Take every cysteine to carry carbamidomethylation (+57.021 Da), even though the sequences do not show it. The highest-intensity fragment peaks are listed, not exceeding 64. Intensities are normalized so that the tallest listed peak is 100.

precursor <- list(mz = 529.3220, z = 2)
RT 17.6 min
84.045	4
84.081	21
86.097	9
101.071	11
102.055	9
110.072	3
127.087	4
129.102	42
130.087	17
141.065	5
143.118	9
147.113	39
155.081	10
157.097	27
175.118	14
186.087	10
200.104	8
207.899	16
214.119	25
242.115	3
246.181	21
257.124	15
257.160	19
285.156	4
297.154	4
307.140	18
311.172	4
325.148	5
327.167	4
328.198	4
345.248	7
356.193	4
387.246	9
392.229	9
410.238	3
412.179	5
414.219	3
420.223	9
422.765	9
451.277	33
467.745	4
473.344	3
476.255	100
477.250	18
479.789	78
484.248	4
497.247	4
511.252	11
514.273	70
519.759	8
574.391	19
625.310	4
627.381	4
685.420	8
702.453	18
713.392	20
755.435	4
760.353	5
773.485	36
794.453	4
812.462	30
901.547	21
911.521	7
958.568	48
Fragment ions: y1 147.113, y2 246.181, y3 345.248, y4 473.344, y5 574.391, y6 702.453, y7 773.485, y7++ 387.246, y8++ 422.765, y9 901.547, y9++ 451.277, y10 958.568, y10++ 479.789, b2 157.097, b3 214.119, b4 285.156, b5 356.193, b6 484.248, b8 713.392, b9 812.462, b10 911.521, y1-NH3 130.087, y6-NH3 685.420, b9-H2O 794.453, a2 129.102, a4 257.160, a5 328.198, internal GGA 186.087, internal AQ 200.104, internal GGAA 257.124, immonium Q-NH3 84.045, immonium K-NH3 84.081, immonium Q 101.071
Candidate: VGGAAQTKVVK (confidence 0.99)
PTMs: none
Theoretical neutral mass: 1056.6291 Da
Intensity explained: 62%
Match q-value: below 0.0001
Measured neutral mass: 1056.629 Da
Order taken from the database: none

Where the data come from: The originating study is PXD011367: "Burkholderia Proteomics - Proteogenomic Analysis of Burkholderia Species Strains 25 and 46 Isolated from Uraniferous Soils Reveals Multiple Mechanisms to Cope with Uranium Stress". The origin of the sample is Burkholderia sp. H5.7(2011). Experimental condition: strain: SRS-46; genome: SAMN08567954; material: cells; treatment: untreated (no uranium); dose: 0 µM uranium; time: 1 day; medium: 4 M medium with 0.04% yeast extract. For digestion, trypsin was used. Instrument of acquisition: Q Exactive.